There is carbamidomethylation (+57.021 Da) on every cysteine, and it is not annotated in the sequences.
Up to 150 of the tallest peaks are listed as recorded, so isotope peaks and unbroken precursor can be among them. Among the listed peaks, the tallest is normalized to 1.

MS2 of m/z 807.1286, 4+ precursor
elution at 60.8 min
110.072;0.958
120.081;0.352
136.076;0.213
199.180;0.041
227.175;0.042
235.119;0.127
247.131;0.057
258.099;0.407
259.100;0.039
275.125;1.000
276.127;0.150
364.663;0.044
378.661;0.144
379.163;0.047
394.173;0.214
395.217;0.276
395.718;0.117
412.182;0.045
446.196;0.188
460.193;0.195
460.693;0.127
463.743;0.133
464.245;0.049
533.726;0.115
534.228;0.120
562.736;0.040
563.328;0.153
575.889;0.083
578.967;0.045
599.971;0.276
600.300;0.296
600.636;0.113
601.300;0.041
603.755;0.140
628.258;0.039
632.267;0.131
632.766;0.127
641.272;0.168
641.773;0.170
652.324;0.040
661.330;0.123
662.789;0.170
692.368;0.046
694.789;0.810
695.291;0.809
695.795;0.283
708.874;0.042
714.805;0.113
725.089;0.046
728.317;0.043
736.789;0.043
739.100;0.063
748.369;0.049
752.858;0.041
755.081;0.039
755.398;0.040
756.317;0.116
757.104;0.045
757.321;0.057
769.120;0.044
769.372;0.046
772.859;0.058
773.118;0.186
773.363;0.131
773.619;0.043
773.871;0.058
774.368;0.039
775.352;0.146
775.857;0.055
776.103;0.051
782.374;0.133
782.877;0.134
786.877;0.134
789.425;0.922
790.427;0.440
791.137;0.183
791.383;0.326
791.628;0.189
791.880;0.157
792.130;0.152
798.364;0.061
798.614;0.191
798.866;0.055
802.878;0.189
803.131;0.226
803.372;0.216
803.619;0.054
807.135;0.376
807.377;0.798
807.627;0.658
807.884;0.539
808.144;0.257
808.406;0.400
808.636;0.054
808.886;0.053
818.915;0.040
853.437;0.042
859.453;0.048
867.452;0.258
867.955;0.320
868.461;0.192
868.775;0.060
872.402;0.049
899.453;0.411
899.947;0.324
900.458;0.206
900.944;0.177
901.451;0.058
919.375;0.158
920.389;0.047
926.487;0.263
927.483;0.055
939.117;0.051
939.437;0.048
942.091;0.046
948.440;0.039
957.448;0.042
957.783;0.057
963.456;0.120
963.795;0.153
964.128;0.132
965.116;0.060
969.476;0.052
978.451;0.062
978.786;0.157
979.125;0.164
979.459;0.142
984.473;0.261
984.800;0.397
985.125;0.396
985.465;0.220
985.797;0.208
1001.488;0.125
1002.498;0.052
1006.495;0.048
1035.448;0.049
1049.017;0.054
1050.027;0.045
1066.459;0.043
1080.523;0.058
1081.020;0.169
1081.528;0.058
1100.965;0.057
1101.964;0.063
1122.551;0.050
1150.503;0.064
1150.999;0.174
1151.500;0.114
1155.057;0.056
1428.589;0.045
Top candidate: HHHTDGAYFGTGFPHM[Oxidation]LFMVHPEYRPK - 0.98
Calculated mass: 3224.4861 Da | Error: -0.3 ppm | Explained intensity: 46% | Cleavages seen: 18 of 26 | From protein: Casein kinase II subunit beta (CSNK2B, P67870) | Protein positions: 151-177 | Species: Homo sapiens | Measured neutral mass: 3224.485 Da | Order not shown by the fragments: T4-D5, G6-A7, G10-T11, P14-M16, Y24-K27
Peak annotations:
ion	m/z
imm(H)	110.07
imm(F)	120.08
imm(Y)	136.08
PH internal	235.12
a2	247.13
b2	275.13
b2 isotope	276.13
b7(2+)	378.66
b7(2+) isotope	379.16
b3-H2O	394.17
y6(2+)	395.22
y6(2+) isotope	395.72
b3	412.18
b8(2+)	460.19
b8(2+) isotope	460.69
y7(2+)	463.74
y7(2+) isotope	464.25
b9(2+)	533.73
b9(2+) isotope	534.23
y4	563.33
y14(3+)	599.97
y14(3+) isotope	600.30
y14(3+) 2nd isotope	600.64
b11-H2O(2+)	603.76
b5	628.26
b12-H2O(2+)	632.27
b12-H2O(2+) isotope	632.77
b12(2+)	641.27
b12(2+) isotope	641.77
y10(2+)	652.32
y5	692.37
y11(2+)	708.87
b13(2+)	714.81
a7	728.32
b7	756.32
b7 isotope	757.32
y26(4+)	772.86
y6	789.43
y6 isotope	790.43
parent-NH3(4+)	802.88
parent-NH3(4+) isotope	803.13
y14-CH4SO(2+)	867.45
y14-CH4SO(2+) isotope	867.96
y14-CH4SO(2+) 2nd isotope	868.46
y14(2+)	899.45
y14(2+) isotope	899.95
b8	919.38
y7	926.49
y7 isotope	927.48
y25(3+)	984.47
y25(3+) isotope	984.80
y16(2+)	1001.49
b18(2+)	1035.45
b9	1066.46
y18(2+)	1080.52
b19(2+)	1100.97
b20(2+)	1150.50
b13	1428.59

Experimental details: Organism of origin: Homo sapiens. Digested with trypsin. The technique used to fragment the peptides was HCD.